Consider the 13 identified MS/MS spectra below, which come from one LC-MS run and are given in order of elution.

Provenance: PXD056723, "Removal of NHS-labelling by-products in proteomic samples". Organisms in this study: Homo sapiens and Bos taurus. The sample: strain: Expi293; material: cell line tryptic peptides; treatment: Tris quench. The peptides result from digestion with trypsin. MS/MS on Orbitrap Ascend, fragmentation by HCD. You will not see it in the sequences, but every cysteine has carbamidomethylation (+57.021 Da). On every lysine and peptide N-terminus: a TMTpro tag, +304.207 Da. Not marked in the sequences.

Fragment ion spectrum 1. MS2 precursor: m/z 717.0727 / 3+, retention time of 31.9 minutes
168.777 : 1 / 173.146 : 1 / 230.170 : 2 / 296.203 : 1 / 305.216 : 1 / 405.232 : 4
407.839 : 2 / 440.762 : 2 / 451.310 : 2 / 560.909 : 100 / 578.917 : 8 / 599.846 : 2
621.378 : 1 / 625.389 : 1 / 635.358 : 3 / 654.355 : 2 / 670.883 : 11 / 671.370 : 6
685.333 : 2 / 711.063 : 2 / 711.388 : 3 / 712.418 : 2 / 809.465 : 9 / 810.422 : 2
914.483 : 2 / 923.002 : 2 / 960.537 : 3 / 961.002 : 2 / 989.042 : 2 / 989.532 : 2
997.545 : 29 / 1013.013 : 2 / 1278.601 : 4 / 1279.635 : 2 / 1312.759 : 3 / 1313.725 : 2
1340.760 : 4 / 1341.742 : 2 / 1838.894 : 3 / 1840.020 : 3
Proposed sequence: VQRPPSAASAAPSSSK (very likely)
Annotated peaks: whole tag at 305.22 | y5²⁺ at 405.23 | y6²⁺ at 440.76 | b9²⁺ at 599.85 | y3 at 625.39 | b10²⁺ at 635.36 | b11²⁺ at 670.88 | prec-H2O³⁺ at 711.06 | y4 at 712.42 | y5 at 809.47 | a11 at 1312.76 | b11 at 1340.76

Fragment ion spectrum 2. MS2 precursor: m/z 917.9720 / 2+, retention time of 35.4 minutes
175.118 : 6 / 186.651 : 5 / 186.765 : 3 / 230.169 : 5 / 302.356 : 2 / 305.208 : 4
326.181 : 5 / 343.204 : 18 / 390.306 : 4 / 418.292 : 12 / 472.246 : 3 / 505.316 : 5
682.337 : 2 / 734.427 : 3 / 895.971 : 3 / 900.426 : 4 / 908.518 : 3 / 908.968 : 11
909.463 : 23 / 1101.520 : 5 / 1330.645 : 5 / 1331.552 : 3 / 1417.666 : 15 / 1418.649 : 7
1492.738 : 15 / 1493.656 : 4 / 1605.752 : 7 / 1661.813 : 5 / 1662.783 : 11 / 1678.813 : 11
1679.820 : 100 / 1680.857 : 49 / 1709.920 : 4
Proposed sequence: LSTQSNSNNIEPAR (very likely)
Annotated peaks: y1 at 175.12 | y3-NH3 at 326.18 | y3 at 343.20 | a1 at 390.31 | b1 at 418.29 | y4 at 472.25 | b2 at 505.32 | y6-NH3 at 682.34 | b4 at 734.43 | y8 at 900.43 | prec-H2O²⁺ at 908.97 | prec-NH3²⁺ at 909.46 | y10 at 1101.52 | y12 at 1330.65 | y13 at 1417.67 | b11 at 1492.74

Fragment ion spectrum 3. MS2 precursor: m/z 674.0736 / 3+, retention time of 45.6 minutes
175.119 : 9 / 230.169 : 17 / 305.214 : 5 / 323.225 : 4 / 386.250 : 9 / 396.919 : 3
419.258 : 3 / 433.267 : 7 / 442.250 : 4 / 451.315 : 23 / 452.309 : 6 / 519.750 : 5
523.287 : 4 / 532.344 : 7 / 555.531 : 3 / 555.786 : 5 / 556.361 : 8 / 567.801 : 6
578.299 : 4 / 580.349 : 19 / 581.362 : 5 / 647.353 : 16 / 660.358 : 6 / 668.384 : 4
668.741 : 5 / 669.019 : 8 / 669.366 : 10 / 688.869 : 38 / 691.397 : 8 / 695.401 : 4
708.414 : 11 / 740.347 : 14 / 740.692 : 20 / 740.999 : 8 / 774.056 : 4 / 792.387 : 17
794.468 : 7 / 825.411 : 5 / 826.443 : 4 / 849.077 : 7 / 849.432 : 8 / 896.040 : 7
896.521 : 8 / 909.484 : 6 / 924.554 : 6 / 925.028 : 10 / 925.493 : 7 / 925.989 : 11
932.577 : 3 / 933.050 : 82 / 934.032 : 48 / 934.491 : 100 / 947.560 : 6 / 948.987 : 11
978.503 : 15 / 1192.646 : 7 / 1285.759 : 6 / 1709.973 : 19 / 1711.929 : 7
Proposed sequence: QVYVDKVEK (very likely)
Annotated peaks: whole tag at 305.21 | b1 at 433.27 | y1 at 451.32 | b2 at 532.34 | y4²⁺ at 556.36 | y2 at 580.35 | prec-NH3³⁺ at 668.38 | b3 at 695.40 | b4 at 794.47 | b5 at 909.48

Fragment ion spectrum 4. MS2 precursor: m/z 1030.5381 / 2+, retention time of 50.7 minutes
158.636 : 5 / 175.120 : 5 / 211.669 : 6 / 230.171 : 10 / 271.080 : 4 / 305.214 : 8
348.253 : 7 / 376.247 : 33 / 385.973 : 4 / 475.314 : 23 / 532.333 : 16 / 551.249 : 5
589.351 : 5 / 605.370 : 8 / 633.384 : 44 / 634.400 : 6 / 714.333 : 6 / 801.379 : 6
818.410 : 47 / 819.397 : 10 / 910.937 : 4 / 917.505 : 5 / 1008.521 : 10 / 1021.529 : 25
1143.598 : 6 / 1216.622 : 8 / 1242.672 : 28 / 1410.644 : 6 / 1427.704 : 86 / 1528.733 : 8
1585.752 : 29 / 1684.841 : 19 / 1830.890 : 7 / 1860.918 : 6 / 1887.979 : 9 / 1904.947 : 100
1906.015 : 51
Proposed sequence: AVGTPGGGGGGAVPGISAMSR (very likely)
Annotated peaks: y1 at 175.12 | whole tag at 305.21 | a1 at 348.25 | b1 at 376.25 | b2 at 475.31 | b3 at 532.33 | y5 at 551.25 | b4 at 633.38 | y8-NH3 at 801.38 | y8 at 818.41 | y9 at 917.51 | prec-H2O²⁺ at 1021.53 | b12 at 1143.60 | y14 at 1216.62 | b13 at 1242.67 | y17-NH3 at 1410.64 | y17 at 1427.70 | y18 at 1528.73 | y19 at 1585.75 | y20 at 1684.84

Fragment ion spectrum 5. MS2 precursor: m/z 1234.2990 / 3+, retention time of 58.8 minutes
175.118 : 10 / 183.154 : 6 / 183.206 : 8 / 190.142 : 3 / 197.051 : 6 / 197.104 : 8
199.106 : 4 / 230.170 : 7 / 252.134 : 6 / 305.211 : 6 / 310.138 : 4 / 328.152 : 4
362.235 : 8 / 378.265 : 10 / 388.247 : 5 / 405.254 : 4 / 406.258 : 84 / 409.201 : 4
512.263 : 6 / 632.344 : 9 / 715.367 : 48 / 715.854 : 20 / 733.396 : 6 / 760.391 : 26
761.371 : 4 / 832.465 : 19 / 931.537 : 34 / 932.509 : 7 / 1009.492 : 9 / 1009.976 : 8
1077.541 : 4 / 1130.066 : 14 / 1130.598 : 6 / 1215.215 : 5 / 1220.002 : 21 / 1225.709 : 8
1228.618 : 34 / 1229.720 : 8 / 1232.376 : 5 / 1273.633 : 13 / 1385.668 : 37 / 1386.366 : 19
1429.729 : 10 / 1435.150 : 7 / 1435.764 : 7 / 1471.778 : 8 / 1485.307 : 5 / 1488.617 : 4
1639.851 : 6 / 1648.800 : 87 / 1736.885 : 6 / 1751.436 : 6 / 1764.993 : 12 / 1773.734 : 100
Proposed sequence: TPETVVPTALELQPSTSTDRPVTSEPTSQATR (very likely)
Annotated peaks: y1 at 175.12 | whole tag at 305.21 | a1 at 378.27 | b1 at 406.26 | b3 at 632.34 | y13²⁺ at 715.37 | b4 at 733.40 | y7 at 760.39 | b5 at 832.47 | b6 at 931.54 | y19²⁺ at 1009.49 | y21²⁺ at 1130.07 | prec-NH3³⁺ at 1228.62 | y12 at 1273.63 | y26²⁺ at 1385.67 | y13 at 1429.73

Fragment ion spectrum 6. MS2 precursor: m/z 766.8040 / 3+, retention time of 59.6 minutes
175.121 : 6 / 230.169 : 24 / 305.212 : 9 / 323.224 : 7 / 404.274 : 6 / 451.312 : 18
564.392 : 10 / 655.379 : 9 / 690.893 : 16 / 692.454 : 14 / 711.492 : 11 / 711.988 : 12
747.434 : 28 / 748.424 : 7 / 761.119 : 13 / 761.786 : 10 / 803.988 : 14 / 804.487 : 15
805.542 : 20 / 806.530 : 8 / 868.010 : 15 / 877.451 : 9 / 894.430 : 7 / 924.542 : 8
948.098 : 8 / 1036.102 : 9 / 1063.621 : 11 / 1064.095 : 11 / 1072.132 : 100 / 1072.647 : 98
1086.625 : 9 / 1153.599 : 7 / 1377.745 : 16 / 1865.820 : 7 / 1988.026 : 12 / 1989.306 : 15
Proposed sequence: VTEQDKAILQLK (near certain)
Annotated peaks: whole tag at 305.21 | b1 at 404.27 | y1 at 451.31 | y2 at 564.39 | b6²⁺ at 655.38 | b7²⁺ at 690.89 | y3 at 692.45 | y7²⁺ at 711.49 | y7²⁺ iso1 at 711.99 | b8²⁺ at 747.43 | prec-NH3³⁺ at 761.12 | b9²⁺ at 803.99 | b9²⁺ iso1 at 804.49 | y4 at 805.54 | b10²⁺ at 868.01 | b5 at 877.45 | b11²⁺ at 924.54

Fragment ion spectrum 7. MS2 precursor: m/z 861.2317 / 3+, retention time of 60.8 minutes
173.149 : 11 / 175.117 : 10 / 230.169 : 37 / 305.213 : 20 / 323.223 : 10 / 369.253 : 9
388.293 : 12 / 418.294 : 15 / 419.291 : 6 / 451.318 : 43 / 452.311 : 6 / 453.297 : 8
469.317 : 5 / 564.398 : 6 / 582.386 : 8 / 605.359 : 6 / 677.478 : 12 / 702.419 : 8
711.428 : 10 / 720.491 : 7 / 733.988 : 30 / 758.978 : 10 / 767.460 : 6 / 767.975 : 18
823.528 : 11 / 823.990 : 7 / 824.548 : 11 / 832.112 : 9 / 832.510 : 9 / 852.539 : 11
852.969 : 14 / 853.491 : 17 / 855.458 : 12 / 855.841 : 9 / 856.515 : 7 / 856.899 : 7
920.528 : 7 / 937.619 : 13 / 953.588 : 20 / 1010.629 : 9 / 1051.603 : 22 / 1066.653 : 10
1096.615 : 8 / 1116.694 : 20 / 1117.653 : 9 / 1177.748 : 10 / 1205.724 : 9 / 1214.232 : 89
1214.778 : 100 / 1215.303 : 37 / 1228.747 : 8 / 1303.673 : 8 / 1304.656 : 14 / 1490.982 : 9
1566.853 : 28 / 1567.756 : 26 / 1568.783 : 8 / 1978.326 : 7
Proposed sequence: SKLPKPVQNLIK (very likely)
Annotated peaks: whole tag at 305.21 | y1 at 451.32 | b3²⁺ at 469.32 | y2 at 564.40 | y3 at 677.48 | b5²⁺ at 733.99 | b7-NH3²⁺ at 823.53 | b2 at 824.55 | b3 at 937.62

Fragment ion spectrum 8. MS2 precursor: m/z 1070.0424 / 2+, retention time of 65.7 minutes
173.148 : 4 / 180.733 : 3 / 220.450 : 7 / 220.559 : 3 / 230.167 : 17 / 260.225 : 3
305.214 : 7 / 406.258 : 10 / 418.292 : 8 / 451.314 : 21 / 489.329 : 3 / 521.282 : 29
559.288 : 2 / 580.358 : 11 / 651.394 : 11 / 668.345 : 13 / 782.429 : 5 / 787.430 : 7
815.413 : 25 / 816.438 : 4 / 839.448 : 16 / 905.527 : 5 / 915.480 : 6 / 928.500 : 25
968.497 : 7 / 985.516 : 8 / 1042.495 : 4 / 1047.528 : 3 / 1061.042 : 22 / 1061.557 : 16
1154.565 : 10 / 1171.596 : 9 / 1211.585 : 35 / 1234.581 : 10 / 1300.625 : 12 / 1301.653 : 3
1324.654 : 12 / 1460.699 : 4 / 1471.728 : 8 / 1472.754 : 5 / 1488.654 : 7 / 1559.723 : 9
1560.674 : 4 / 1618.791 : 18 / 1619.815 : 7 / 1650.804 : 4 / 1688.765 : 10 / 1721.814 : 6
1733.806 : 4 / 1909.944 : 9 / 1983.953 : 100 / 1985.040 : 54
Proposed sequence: TDFFIGGEEGMAEK (near certain)
Annotated peaks: b1 at 406.26 | y1 at 451.31 | b2 at 521.28 | y2 at 580.36 | y3 at 651.39 | b3 at 668.35 | y4 at 782.43 | b4 at 815.41 | y5 at 839.45 | b5 at 928.50 | y6 at 968.50 | b6 at 985.52 | prec-H2O²⁺ at 1061.04 | y8 at 1154.57 | b8 at 1171.60 | y9 at 1211.59 | b9 at 1300.63 | y10 at 1324.65 | y11 at 1471.73 | b12 at 1559.72 | y12 at 1618.79 | b13 at 1688.77 | y13 at 1733.81

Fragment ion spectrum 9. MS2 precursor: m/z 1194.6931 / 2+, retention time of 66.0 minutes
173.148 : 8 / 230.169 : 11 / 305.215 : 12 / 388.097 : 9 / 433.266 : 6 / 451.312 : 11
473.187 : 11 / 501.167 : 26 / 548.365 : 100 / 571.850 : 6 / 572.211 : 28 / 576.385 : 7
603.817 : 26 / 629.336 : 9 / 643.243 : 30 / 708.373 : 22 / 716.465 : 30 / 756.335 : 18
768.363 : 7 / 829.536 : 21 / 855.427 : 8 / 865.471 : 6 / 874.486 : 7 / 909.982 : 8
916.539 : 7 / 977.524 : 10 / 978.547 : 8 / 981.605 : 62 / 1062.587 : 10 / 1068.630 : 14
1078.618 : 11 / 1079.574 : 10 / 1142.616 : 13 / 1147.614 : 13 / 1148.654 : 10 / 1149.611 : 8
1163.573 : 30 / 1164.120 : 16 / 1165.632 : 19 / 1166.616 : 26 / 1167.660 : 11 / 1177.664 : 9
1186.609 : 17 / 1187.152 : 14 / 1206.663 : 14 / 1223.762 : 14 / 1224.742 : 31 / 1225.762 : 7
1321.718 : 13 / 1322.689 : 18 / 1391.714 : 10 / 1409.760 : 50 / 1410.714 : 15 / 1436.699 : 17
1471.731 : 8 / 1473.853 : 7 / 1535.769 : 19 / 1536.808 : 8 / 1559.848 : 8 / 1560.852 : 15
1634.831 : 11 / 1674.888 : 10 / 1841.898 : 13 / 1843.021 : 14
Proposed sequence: ALSSGGSITSPPLSPALPK (very likely)
Annotated peaks: whole tag at 305.22 | y1 at 451.31 | y2 at 548.37 | y5 at 829.54 | b9 at 1078.62 | b10-H2O at 1147.61 | b10 at 1165.63 | y9 at 1223.76 | b14 at 1559.85 | b14 iso1 at 1560.85

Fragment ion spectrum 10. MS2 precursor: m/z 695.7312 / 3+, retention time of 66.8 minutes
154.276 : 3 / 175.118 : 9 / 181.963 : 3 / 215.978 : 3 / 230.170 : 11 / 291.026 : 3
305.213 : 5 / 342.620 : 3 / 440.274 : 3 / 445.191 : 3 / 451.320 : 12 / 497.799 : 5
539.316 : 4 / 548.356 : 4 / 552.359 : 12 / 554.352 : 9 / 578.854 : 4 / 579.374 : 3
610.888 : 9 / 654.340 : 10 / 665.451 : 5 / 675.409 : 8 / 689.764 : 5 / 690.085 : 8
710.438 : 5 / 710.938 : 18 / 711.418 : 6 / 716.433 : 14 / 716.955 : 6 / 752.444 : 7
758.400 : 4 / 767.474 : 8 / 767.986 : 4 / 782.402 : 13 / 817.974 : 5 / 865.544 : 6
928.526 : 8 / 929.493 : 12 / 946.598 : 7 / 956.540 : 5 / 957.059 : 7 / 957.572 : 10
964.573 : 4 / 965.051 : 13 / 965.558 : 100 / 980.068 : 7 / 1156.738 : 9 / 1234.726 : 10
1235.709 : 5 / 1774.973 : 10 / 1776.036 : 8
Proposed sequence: FSDQFPLPLKER (very likely)
Annotated peaks: y1 at 175.12 | whole tag at 305.21 | b2 at 539.32 | b3 at 654.34 | y9²⁺ at 716.43 | b4 at 782.40 | y5 at 946.60 | y7 at 1156.74

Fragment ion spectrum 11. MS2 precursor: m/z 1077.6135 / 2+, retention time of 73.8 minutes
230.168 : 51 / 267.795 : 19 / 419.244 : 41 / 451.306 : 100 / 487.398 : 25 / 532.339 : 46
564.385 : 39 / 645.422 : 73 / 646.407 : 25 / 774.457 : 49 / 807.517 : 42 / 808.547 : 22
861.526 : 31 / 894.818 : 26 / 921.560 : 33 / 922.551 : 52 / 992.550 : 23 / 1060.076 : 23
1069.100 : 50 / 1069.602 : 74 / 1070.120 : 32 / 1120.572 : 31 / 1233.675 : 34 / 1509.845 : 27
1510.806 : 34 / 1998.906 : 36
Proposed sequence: NLIESMQINGSVLK (very likely)
Annotated peaks: b2 at 532.34 | b3 at 645.42 | b4 at 774.46 | y5 at 807.52 | y6 at 921.56 | b6 at 992.55 | prec-NH3²⁺ at 1069.10 | prec-NH3²⁺ iso1 at 1069.60 | b7 at 1120.57 | b8 at 1233.68 | y11 at 1509.85

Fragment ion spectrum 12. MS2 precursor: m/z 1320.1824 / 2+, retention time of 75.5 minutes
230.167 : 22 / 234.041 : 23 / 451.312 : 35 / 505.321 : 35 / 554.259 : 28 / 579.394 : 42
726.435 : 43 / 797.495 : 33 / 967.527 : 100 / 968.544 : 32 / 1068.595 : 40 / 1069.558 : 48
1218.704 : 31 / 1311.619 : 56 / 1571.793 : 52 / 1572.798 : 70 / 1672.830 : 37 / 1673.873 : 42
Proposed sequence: SIFSLDTPEQYQEAFQK (very likely)
Annotated peaks: y1 at 451.31 | b2 at 505.32 | y3 at 726.44 | b6 at 967.53 | b7 at 1068.60 | y10 at 1571.79 | y10 iso1 at 1572.80 | y11 at 1672.83

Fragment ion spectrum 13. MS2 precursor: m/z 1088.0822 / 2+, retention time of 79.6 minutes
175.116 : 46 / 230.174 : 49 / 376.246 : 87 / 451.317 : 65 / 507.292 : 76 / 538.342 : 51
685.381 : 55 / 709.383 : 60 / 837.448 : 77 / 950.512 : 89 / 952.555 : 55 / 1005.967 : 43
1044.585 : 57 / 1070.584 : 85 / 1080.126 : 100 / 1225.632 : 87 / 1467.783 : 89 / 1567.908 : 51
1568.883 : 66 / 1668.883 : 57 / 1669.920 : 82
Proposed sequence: AMTTGAIAAMLSTILYSR (very likely)
Annotated peaks: y1 at 175.12 | b1 at 376.25 | b2 at 507.29 | b4 at 709.38 | b6 at 837.45 | b7 at 950.51 | y8 at 952.56 | y11 at 1225.63 | y16 at 1668.88